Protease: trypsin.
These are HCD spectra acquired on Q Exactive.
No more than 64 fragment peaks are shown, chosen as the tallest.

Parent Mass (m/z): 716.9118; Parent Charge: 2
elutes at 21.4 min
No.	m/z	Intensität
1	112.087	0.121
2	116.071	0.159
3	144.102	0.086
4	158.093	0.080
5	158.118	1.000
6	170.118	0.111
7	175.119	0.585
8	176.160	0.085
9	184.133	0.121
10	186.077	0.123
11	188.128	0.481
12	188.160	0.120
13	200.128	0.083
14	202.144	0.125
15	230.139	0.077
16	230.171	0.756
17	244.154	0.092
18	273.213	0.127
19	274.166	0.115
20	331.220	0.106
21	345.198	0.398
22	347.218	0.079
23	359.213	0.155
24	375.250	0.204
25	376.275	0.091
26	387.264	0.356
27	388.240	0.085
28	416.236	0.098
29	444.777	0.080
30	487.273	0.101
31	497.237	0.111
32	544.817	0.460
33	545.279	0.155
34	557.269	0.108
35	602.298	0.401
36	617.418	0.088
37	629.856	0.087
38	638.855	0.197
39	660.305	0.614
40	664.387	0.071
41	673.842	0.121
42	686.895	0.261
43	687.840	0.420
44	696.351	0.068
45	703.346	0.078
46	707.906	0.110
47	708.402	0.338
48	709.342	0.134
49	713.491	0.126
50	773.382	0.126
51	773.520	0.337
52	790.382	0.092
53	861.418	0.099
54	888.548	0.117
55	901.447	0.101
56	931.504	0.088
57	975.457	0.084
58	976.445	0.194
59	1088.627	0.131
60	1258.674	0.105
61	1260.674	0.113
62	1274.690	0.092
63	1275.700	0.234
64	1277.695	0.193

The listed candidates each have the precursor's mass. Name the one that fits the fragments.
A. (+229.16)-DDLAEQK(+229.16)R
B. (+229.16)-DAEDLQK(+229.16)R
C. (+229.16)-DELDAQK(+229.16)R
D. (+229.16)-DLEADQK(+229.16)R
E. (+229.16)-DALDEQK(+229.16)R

B
Count of matched b and y ions: 7 for A, 14 for B, 7 for C, 8 for D and 8 for E.

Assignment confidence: secure
Identified fragments: 175.119 y1 | 773.520 y4 | 387.264 y4^2+ | 888.548 y5 | 444.777 y5^2+ | 1088.627 y7 | 544.817 y7^2+ | 345.198 b1 | 416.236 b2 | 545.279 b3 | 660.305 b4 | 773.382 b5 | 901.447 b6 | 629.856 b7^2+ | 158.093 y1-NH3 | 388.240 a2 | 707.906 precursor-H2O^2+ | 708.402 precursor-NH3^2+ | 112.087 imm(R-NH3) | 230.171 cleaved tag